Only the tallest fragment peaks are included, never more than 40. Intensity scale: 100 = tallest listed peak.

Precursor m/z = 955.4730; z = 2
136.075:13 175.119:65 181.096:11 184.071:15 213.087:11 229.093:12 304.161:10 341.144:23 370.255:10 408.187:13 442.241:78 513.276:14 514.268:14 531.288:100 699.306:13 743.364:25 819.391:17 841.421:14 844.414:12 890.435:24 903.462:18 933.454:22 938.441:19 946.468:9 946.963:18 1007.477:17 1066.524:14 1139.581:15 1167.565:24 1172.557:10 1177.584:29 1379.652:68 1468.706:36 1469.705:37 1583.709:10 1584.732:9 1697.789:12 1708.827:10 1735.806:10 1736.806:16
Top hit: [Carbamidomethyl]-RLDYQGIYTPDQVER
Confidence: 65%
Runners-up: other [35%]
Ions assigned: 136.08 [Imm-Y], 175.12 [y1], 213.09 [int(PD)], 304.16 [y2], 341.14 [int(PDQ)], 442.24 [b3], 513.28 [y4-H2O], 514.27 [y4-NH3], 531.29 [y4], 743.36 [y6], 844.41 [y7], 903.46 [b7], 946.47 [p-H2O(2+)], 946.96 [p-NH3(2+)], 1007.48 [y8], 1066.52 [b8], 1139.58 [a9], 1167.57 [b9], 1177.58 [y10], 1379.65 [b11], 1468.71 [y12], 1469.71 [y12 M+1], 1583.71 [y13], 1735.81 [b14], 1736.81 [b14 M+1]

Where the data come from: The analysed material came from Escherichia coli. The digesting enzyme was trypsin. Spectra were recorded on Q Exactive using HCD fragmentation.